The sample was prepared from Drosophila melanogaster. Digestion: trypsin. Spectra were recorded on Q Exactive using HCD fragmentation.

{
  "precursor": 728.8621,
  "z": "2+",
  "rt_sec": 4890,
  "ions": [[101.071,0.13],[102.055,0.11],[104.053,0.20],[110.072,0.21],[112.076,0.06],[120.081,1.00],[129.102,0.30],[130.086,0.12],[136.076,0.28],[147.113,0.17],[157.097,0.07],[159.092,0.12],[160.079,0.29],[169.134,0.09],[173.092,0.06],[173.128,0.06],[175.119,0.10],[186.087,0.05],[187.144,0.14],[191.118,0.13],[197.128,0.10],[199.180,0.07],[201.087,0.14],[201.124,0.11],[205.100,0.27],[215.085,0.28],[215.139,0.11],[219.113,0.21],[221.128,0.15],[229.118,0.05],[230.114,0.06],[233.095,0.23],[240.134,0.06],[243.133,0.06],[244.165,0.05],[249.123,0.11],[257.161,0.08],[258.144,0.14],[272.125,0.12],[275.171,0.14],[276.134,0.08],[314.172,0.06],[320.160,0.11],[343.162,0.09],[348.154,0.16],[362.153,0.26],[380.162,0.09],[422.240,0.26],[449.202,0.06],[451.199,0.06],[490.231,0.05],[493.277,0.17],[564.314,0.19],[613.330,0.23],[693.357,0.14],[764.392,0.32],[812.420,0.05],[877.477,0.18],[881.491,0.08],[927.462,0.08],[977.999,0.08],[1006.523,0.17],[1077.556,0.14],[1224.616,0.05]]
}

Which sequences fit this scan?
1. MTFAEIAEAAFQK 99%

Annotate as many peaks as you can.
- 120.081: F immonium
- 764.392: y7
- 129.102: y1-H2O
- 215.085: b2-H2O
- 205.100: a2
- 362.153: b3-H2O
- 422.240: y3
- 233.095: b2
- 219.113: FA internal
- 104.053: M immonium
- 564.314: y5
- 877.477: y8
- 147.113: y1
- 493.277: y4
- 1006.523: y9
- 348.154: FAE internal
- 221.128: TF-CO internal
- 693.357: y6
- 258.144: y2-NH3
- 201.087: AE internal
- 1077.556: y10
- 275.171: y2
- 101.071: Q immonium
- 191.118: FA-CO internal
- 272.125: AEA internal
- 130.086: y1-NH3
- 102.055: E immonium
- 215.139: EI-CO internal
- 320.160: TFA internal
- 249.123: TF internal
- 380.162: b3
- 343.162: AEAA internal
- 276.134: FQ internal
- 257.161: y2-H2O
- 243.133: EI internal
- 451.199: b4
- 314.172: AEI internal
- 173.092: AE-CO internal
- 449.202: TFAE internal
- 1224.616: y11

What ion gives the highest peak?
The ion F immonium gives the peak at m/z 120.081; it corresponds to the immonium ion of phenylalanine.